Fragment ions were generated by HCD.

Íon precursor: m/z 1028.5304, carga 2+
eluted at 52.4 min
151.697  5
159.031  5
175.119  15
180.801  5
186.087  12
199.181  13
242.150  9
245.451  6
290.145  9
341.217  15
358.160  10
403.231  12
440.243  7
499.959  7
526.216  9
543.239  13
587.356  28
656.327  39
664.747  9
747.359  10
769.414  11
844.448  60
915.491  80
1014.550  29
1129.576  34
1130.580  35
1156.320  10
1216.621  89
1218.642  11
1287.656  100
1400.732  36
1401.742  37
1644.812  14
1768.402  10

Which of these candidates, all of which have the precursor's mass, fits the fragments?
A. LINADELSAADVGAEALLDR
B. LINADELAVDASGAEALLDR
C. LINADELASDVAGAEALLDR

C

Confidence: confident
Peak annotations:
- 1287.656: y13
- 1216.621: y12
- 915.491: y9
- 844.448: y8
- 656.327: b6
- 1401.742: y14 isotope
- 1400.732: y14
- 1130.580: y11 isotope
- 1129.576: y11
- 1014.550: y10
- 587.356: y5
- 341.217: b3
- 175.119: y1
- 1644.812: y16
- 199.181: a2
- 186.087: int NA
- 403.231: y3
- 769.414: b7
- 358.160: int DEL
- 290.145: y2